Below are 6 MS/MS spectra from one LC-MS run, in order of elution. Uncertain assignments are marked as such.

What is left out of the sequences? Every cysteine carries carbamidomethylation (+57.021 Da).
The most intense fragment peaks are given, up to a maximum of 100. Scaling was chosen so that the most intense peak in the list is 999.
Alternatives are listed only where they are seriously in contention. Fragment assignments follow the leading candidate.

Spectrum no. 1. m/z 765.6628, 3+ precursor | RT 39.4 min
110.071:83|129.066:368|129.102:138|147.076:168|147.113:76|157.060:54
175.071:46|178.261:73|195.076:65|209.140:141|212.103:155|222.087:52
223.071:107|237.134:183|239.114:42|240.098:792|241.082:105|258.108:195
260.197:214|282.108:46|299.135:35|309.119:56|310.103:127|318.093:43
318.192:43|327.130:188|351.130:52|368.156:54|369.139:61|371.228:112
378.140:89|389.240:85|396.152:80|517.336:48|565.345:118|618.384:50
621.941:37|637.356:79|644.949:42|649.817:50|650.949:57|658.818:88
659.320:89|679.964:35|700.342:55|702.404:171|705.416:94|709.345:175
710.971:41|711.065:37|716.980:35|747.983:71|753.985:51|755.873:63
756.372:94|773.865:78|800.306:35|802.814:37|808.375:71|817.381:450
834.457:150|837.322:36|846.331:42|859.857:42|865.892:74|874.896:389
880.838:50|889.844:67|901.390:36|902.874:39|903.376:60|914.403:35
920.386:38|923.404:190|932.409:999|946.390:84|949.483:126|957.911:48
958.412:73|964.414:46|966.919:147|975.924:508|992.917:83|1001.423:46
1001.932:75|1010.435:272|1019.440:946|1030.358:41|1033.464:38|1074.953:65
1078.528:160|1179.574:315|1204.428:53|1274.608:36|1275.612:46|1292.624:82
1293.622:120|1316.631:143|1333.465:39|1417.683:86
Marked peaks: {"147.113": "y1 +K", "260.197": "y2 +L", "389.240": "y3 +E", "517.336": "y4 +K", "618.384": "y5 +T", "705.416": "y6 +S", "834.457": "y7 +E", "949.483": "y8 +D", "1078.528": "y9 +E", "1179.574": "y10 +T", "1316.631": "y11 +H", "658.818": "y11++", "1417.683": "y12 +T", "709.345": "y12++", "773.865": "y13++ +E", "817.381": "y14++ +S", "874.896": "y15++ +D", "932.409": "y16++ +N(deam)", "975.924": "y17++ +S", "650.949": "y17+++", "1019.440": "y18++ +S", "679.964": "y18+++", "258.108": "b2 +EQ", "129.102": "y1-H2O", "371.228": "y3-H2O", "649.817": "y11-H2O++", "700.342": "y12-H2O++", "808.375": "y14-H2O++", "865.892": "y15-H2O++", "923.404": "y16-H2O++", "966.919": "y17-H2O++", "1010.435": "y18-H2O++", "240.098": "b2-H2O", "241.082": "b2-NH3", "327.130": "b3-H2O", "147.076": "int. SS-CO", "157.060": "int. SS-H2O", "175.071": "int. SS", "239.114": "int. TH", "318.093": "int. SN(deam)D", "368.156": "int. ETH", "110.071": "Imm-H", "659.320": "y11++ 13C"}
Proposed peptide: EQSSN(deam)DSETHTEDESTKELK (confidence 99%)
Modifications: deamidation on N5
Bond coverage: 18 of 19

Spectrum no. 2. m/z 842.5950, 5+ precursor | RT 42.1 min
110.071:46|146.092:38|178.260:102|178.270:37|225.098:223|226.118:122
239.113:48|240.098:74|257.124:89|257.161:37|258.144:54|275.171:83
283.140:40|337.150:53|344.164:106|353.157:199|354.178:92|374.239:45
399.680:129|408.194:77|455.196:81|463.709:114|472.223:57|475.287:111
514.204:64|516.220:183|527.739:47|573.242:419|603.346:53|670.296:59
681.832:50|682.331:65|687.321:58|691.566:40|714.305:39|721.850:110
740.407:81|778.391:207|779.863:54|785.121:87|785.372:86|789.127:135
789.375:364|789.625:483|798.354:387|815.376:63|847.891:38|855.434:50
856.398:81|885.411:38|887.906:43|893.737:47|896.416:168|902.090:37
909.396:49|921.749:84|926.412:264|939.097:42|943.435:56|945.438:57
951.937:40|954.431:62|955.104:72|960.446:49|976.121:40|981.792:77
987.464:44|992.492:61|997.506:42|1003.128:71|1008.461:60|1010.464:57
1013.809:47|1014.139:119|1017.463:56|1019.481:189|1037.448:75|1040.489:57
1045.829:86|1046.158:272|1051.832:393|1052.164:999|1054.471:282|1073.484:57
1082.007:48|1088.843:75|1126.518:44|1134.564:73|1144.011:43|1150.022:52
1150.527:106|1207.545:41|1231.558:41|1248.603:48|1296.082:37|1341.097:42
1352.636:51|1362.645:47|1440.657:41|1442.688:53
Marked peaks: {"275.171": "y2 +QK", "374.239": "y3 +V", "475.287": "y4 +T", "603.346": "y5 +Q", "740.407": "y6 +H", "997.506": "y8 +EQ", "1134.564": "y9 +H", "1248.603": "y10 +N", "1442.688": "y12 +GH", "721.850": "y12++", "847.891": "y14++ +HD", "896.416": "y15++ +P", "960.446": "y16++ +Q", "1017.463": "y17++ +N", "1150.022": "y19++ +HQ", "1231.558": "y20++ +Y", "1019.481": "y25+++", "1051.832": "y26+++ +P", "225.098": "b2 +SH", "353.157": "b3 +Q", "516.220": "b4 +Y", "573.242": "b5 +G", "670.296": "b6 +P", "798.354": "b7 +Q", "399.680": "b7++", "926.412": "b8 +Q", "463.709": "b8++", "1054.471": "b9 +Q", "527.739": "b9++", "257.161": "y2-H2O", "258.144": "y2-NH3", "887.906": "y15-NH3++", "951.937": "y16-NH3++", "1008.461": "y17-H2O++", "455.196": "b8-NH3++", "1037.448": "b9-NH3", "226.118": "int. PQ", "257.124": "int. QQ", "283.140": "int. GPQ", "354.178": "int. PQQ", "110.071": "Imm-H", "1052.164": "y26+++ 13C", "1150.527": "y19++ 13C"}
Proposed peptide: SHQYGPQQQPPQQLQYHQNQPHDGHNHEQHQTVQK as its M+2 isotope (confidence 95%)
Modifications: none
Bond coverage: 24 of 34

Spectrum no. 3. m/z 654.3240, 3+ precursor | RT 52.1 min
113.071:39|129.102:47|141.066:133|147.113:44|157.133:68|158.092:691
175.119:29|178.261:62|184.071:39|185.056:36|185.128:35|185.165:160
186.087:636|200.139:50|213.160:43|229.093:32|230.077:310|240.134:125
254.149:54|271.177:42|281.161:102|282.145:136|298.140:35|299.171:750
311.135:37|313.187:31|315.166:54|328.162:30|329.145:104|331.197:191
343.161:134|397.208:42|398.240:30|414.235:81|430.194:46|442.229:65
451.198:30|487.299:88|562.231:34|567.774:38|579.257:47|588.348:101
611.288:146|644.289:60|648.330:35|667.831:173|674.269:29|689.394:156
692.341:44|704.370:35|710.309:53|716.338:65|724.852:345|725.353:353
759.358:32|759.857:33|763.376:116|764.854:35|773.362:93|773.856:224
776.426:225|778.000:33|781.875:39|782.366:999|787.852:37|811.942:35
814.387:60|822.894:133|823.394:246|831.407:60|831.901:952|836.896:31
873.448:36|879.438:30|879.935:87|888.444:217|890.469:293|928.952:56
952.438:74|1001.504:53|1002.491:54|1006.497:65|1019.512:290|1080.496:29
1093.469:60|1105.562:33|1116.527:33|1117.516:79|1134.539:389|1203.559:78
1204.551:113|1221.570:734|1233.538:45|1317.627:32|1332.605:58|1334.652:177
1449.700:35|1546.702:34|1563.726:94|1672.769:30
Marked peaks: {"147.113": "y1 +K", "331.197": "y3 +PS", "487.299": "y4 +R", "588.348": "y5 +T", "689.394": "y6 +T", "776.426": "y7 +S", "890.469": "y8 +N", "1019.512": "y9 +E", "1134.539": "y10 +D", "567.774": "y10++", "1221.570": "y11 +S", "611.288": "y11++", "1334.652": "y12 +L", "667.831": "y12++", "724.852": "y13++ +N", "1563.726": "y14 +N(deam)", "782.366": "y14++", "831.901": "y15++ +V", "888.444": "y16++ +I", "186.087": "b2 +NA", "299.171": "b3 +I", "398.240": "b4 +V", "129.102": "y1-H2O", "313.187": "y3-H2O", "873.448": "y8-NH3", "1001.504": "y9-H2O", "1002.491": "y9-NH3", "1116.527": "y10-H2O", "1117.516": "y10-NH3", "1203.559": "y11-H2O", "1204.551": "y11-NH3", "1317.627": "y12-NH3", "716.338": "y13-NH3++", "1546.702": "y14-NH3", "773.362": "y14-H2O++", "773.856": "y14-NH3++", "822.894": "y15-H2O++", "823.394": "y15-NH3++", "879.438": "y16-H2O++", "879.935": "y16-NH3++", "281.161": "b3-H2O", "282.145": "b3-NH3", "158.092": "a2", "271.177": "a3", "157.133": "int. AI-CO", "185.128": "int. AI", "185.165": "int. IV-CO", "213.160": "int. IV", "230.077": "int. N(deam)N", "315.166": "int. NLS", "329.145": "int. VN(deam)N", "343.161": "int. N(deam)NL", "430.194": "int. N(deam)NLS", "442.229": "int. IVN(deam)N", "725.353": "y13++ 13C"}
Proposed peptide: NAIVN(deam)NLSDENSTTRPSK (confidence 80%) / NAIVNN(deam)LSDENSTTRPSK (confidence 20%)

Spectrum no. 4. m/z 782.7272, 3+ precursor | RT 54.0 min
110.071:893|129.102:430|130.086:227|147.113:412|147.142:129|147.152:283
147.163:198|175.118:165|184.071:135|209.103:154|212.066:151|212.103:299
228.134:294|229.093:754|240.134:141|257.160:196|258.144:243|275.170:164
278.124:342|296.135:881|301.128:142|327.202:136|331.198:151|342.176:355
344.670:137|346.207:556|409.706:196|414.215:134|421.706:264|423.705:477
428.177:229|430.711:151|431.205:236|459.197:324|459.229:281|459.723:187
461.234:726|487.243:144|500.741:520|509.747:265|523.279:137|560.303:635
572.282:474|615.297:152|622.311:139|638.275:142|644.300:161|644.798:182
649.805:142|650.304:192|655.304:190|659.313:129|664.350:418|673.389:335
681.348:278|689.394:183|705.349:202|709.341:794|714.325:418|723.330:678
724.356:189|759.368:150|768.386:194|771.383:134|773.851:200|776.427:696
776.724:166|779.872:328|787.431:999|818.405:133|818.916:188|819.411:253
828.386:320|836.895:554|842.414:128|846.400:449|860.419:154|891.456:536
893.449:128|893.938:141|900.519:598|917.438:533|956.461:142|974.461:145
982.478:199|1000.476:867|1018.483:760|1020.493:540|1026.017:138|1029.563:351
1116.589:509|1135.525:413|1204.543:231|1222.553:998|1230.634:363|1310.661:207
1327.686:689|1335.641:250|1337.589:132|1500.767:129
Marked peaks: {"147.113": "y1 +K", "275.170": "y2 +Q", "346.207": "y3 +A", "461.234": "y4 +D", "560.303": "y5 +V", "673.389": "y6 +I", "787.431": "y7 +N", "900.519": "y8 +I", "1029.563": "y9 +E", "1116.589": "y10 +S", "1230.634": "y11 +N", "1327.686": "y12 +P", "664.350": "y12++", "818.916": "y15++ +HAT", "296.135": "b3 +SAH", "459.197": "b4 +Y", "572.282": "b5 +L", "709.341": "b6 +H", "846.400": "b7 +H", "423.705": "b7++", "917.438": "b8 +A", "1018.483": "b9 +T", "509.747": "b9++", "615.297": "b11++ +PN", "723.330": "b13++ +SE", "779.872": "b14++ +I", "836.895": "b15++ +N", "1000.476": "b18++ +IVD", "129.102": "y1-H2O", "130.086": "y1-NH3", "257.160": "y2-H2O", "258.144": "y2-NH3", "1310.661": "y12-NH3", "278.124": "b3-H2O", "828.386": "b7-H2O", "500.741": "b9-H2O++", "649.805": "b12-H2O++", "650.304": "b12-NH3++", "714.325": "b13-H2O++", "431.205": "a4", "681.348": "a6", "818.405": "a7", "776.724": "parent-NH3+++", "209.103": "int. AH", "212.103": "int. PN", "228.134": "int. IN", "301.128": "int. HY", "327.202": "int. NIV", "414.215": "int. HYL", "428.177": "int. PNSE", "655.304": "int. PNSEIN", "110.071": "Imm-H", "819.411": "y15++ 13C"}
Proposed peptide: SAHYLHHATPNSEINIVDAQK as its M+1 isotope (confidence 99%)
Modifications: none
Bond coverage: 18 of 20

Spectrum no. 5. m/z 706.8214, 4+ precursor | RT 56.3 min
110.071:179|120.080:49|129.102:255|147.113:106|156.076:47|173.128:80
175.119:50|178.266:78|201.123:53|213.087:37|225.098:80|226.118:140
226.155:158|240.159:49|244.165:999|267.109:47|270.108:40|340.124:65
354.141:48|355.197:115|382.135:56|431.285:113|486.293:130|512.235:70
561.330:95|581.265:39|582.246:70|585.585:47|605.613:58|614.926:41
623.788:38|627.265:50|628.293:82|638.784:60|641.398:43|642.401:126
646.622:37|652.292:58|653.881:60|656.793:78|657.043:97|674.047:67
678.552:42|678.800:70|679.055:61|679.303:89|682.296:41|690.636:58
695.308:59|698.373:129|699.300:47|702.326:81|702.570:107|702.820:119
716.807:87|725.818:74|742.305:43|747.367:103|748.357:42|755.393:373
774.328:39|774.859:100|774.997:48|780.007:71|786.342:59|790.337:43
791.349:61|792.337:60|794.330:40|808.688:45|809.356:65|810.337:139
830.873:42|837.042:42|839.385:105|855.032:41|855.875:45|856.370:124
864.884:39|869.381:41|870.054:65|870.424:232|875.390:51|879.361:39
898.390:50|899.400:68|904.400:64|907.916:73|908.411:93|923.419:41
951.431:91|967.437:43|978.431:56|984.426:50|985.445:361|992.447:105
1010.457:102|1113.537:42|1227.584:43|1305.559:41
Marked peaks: {"147.113": "y1 +K", "244.165": "y2 +P", "486.293": "y4 +LE", "698.373": "y6 +PD", "755.393": "y7 +G", "870.424": "y8 +D", "985.445": "y9 +D", "1113.537": "y10 +K", "1227.584": "y11 +N", "774.859": "y14++ +SSF", "839.385": "y15++ +E", "907.916": "y16++ +H", "605.613": "y16+++", "951.431": "y17++ +S", "875.390": "y23+++", "656.793": "y23++++", "904.400": "y24+++ +S", "678.552": "y24++++", "201.123": "b2 +LS", "581.265": "b5 +NHE", "695.308": "b6 +N", "810.337": "b7 +N(deam)", "923.419": "b8 +L", "1010.457": "b9 +S", "638.784": "b11++ +HE", "682.296": "b12++ +S", "725.818": "b13++ +S", "856.370": "b15++ +FN", "652.292": "b17+++ +KD", "690.636": "b18+++ +D", "129.102": "y1-H2O", "226.155": "y2-H2O", "355.197": "y3-H2O", "967.437": "y9-H2O", "830.873": "y15-NH3++", "899.400": "y16-NH3++", "792.337": "b7-H2O", "992.447": "b9-H2O", "716.807": "b13-H2O++", "790.337": "b14-H2O++", "173.128": "a2", "702.326": "parent-H2O++++", "702.570": "parent-NH3++++", "213.087": "int. PD", "225.098": "int. SH", "267.109": "int. HE", "270.108": "int. DGP", "354.141": "int. SHE", "110.071": "Imm-H", "120.080": "Imm-F", "657.043": "y23++++ 13C", "678.800": "y24++++ 13C", "679.055": "y24++++ 13C2", "679.303": "y24++++ 13C3", "702.820": "parent-NH3++++ 13C", "908.411": "y16++ 13C"}
Proposed peptide: LSNHENN(deam)LSHESSFNKDDGPDLEPK (confidence 75%) / LSNHEN(deam)NLSHESSFNKDDGPDLEPK (confidence 10%) / LSN(deam)HENNLSHESSFNKDDGPDLEPK (confidence 10%)

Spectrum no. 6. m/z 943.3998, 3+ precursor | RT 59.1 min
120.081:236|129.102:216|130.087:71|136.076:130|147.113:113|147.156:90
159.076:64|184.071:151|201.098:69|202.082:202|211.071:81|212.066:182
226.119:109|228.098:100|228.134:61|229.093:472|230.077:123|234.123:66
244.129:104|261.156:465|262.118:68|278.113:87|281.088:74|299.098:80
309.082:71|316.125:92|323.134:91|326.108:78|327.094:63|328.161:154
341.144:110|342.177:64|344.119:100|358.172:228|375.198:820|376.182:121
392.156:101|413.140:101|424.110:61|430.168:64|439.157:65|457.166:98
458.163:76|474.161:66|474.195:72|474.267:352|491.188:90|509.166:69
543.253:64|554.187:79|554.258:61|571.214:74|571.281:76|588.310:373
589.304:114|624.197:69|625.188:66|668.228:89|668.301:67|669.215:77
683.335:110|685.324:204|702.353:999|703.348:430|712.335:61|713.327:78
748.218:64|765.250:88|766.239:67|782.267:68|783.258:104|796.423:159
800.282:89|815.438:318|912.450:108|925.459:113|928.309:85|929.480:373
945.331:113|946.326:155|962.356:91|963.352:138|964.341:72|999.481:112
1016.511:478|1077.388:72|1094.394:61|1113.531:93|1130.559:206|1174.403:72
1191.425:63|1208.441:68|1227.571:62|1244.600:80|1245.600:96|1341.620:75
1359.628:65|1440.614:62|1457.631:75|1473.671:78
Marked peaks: {"147.113": "y1 +K", "261.156": "y2 +N", "375.198": "y3 +N", "474.267": "y4 +V", "588.310": "y5 +N", "702.353": "y6 +N", "815.438": "y7 +I", "929.480": "y8 +N", "1016.511": "y9 +S", "1130.559": "y10 +N", "1244.600": "y11 +N", "1473.671": "y13 +DN", "159.076": "b2 +GT", "474.195": "b5 +SNN", "129.102": "y1-H2O", "130.087": "y1-NH3", "244.129": "y2-NH3", "358.172": "y3-NH3", "571.281": "y5-NH3", "685.324": "y6-NH3", "912.450": "y8-NH3", "999.481": "y9-NH3", "1113.531": "y10-NH3", "1227.571": "y11-NH3", "1341.620": "y12-NH3", "228.098": "b3-H2O", "457.166": "b5-NH3", "571.214": "b6-NH3", "800.282": "b8-NH3", "962.356": "b9-H2O", "963.352": "b9-NH3", "1077.388": "b10-NH3", "1191.425": "b11-NH3", "184.071": "int. SN-H2O", "201.098": "int. NN-CO", "202.082": "int. SN", "228.134": "int. NI", "229.093": "int. NN", "230.077": "int. NN(deam)", "234.123": "int. NF-CO", "262.118": "int. NF", "278.113": "int. NY", "316.125": "int. SNN", "328.161": "int. NNV", "342.177": "int. NIN", "344.119": "int. NNN(deam)", "392.156": "int. NYN", "430.168": "int. SNNN", "458.163": "int. NNNN(deam)", "491.188": "int. NNFD", "120.081": "Imm-F", "136.076": "Imm-Y", "1245.600": "y11 13C"}
Proposed peptide: GTSNNNN(deam)NYNNFDNNNSNINNVNNK (confidence 40%) / GTSNNNNN(deam)YNNFDNNNSNINNVNNK (confidence 25%) / GTSNNN(deam)NNYNNFDNNNSNINNVNNK (confidence 25%)

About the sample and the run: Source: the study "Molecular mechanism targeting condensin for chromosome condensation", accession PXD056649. The material is from Saccharomyces cerevisiae. Purified proteins crosslinked with BS3 (or EDC/NHS), resolved by SDS-PAGE, bands reduced, alkylated, digested with GluC plus trypsin or trypsin only; EASY-Spray 50 cm C18 nanoLC, Orbitrap Fusion Lumos, high/high MS and MS2 in Orbitrap. The sample: material: recombinant full-length Sgo1 with condensin holo-complex; treatment: BS3 crosslinking; extract: gel band, GluC then trypsin digest. The protease used was trypsin. MS instrument: Orbitrap Fusion Lumos.